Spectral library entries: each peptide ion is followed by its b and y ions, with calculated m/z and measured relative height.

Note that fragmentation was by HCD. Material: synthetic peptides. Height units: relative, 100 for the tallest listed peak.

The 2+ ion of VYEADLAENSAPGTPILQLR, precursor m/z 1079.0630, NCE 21
175.119 6 y1
263.139 2 b2
288.203 8 y2
392.182 3 b3
416.262 10 y3
463.219 2 b4
529.346 11 y4
578.246 5 b5
642.430 1 y5
691.330 10 b6
739.482 34 y6
762.367 11 b7
790.444 1 y15^2
840.530 2 y7
891.409 9 b8
897.552 2 y8
947.997 1 y18^2
994.604 100 y9
1005.452 7 b9
1065.641 15 y10
1092.484 9 b10
1152.674 9 y11
1163.521 20 b11
1260.574 1 b12
1266.716 9 y12
1317.596 1 b13
1395.759 9 y13
1418.643 5 b14
1466.796 7 y14
1579.880 1 y15
1628.780 1 b16
1694.907 1 y16
1741.864 1 b17
1869.923 1 b18

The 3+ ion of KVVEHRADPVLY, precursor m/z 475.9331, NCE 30
182.081 66 y1
228.171 2 b2
295.165 20 y2
297.174 1 b5^2
327.239 1 b3
375.224 1 b6^2
410.743 1 b7^2
456.282 1 b4
468.257 33 b8^2
491.286 1 y4
516.783 31 b9^2
566.317 100 b10^2
593.341 1 b5
622.859 37 b11^2
649.349 1 y11^2
677.350 1 y6
749.442 1 b6
820.479 1 b7
935.506 4 b8
1032.558 1 b9
1131.627 1 b10

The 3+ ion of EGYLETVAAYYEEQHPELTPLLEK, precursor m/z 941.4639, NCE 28
147.113 6 y1
187.071 11 b2
276.155 10 y2
350.135 55 b3
389.239 10 y3
463.219 13 b4
520.305 1 y9^2
588.835 3 y10^2
592.261 12 b5
599.376 27 y5
652.864 1 y11^2
693.309 7 b6
700.424 6 y6
717.385 5 y12^2
781.907 8 y13^2
792.377 4 b7
813.508 2 y7
863.438 28 y14^2
934.452 2 b9
944.970 34 y15^2
980.489 53 y16^2
1016.007 100 y17^2
1039.603 43 y9
1065.541 33 y18^2
1116.065 51 y19^2
1176.662 11 y10
1180.586 35 y20^2
1237.129 13 y21^2
1304.721 3 y11
1433.763 5 y12
1562.806 4 y13
1725.869 3 y14
1888.933 1 y15

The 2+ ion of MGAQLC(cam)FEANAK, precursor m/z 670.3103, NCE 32
147.113 11 y1
189.069 46 b2
218.150 11 y2
260.106 29 b3
332.193 24 y3
388.165 24 b4
403.230 28 y4
420.189 7 y7^2
476.731 2 y8^2
501.249 8 b5
532.273 25 y5
661.280 7 b6
679.341 51 y6
839.372 100 y7
952.456 91 y8
1080.514 11 y9
1151.551 8 y10
1208.573 20 y11

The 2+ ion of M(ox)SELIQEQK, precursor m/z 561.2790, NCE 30
147.113 35 y1
235.075 100 b2
275.171 27 y2
323.182 2 y5^2
364.117 75 b3
379.724 5 y6^2
404.214 32 y3
444.245 3 y7^2
477.201 53 b4
532.273 97 y4
590.285 16 b5
645.357 100 y5
718.344 7 b6
758.441 79 y6
847.387 5 b7
887.483 59 y7
974.515 33 y8

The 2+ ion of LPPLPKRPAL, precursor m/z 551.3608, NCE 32
132.102 11 y1
203.139 1 y2
211.144 17 b2
300.192 1 y3
308.197 9 b3
341.224 5 y6^2
397.766 2 y7^2
421.281 2 b4
446.292 16 y8^2
456.293 1 y4
494.819 90 y9^2
584.388 1 y5
681.441 38 y6
794.525 8 y7
891.577 100 y8
988.630 3 y9

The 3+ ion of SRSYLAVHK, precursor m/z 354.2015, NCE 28
147.113 28 y1
244.140 9 b2
284.172 41 y2
331.172 25 b3
383.240 24 y3
454.277 48 y4
494.236 100 b4
567.361 10 y5
607.320 23 b5

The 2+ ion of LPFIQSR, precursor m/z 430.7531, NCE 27
175.119 2 y1
211.144 42 b2
325.685 32 y5^2
650.362 100 y5

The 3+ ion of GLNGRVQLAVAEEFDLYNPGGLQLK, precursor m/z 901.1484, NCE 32
147.113 15 y1
171.113 11 b2
260.197 10 y2
299.177 6 b6^2
356.721 7 y7^2
388.255 12 y3
455.267 19 b9^2
504.801 17 b10^2
540.320 9 b11^2
558.361 8 y5
615.382 10 y6
712.435 100 y7
826.478 29 y8
838.489 20 b8
909.526 42 b9
989.541 32 y9
1008.595 38 b10
1079.632 17 b11
1102.625 15 y10
1208.675 17 b12
1217.652 10 y11
1337.717 9 b13

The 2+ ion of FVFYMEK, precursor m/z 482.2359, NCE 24
147.113 2 y1
247.144 30 b2
276.155 4 y2
359.167 2 y5^2
394.213 2 b3
407.196 7 y3
408.702 1 y6^2
557.276 1 b4
570.259 11 y4
688.316 1 b5
717.328 100 y5
816.396 11 y6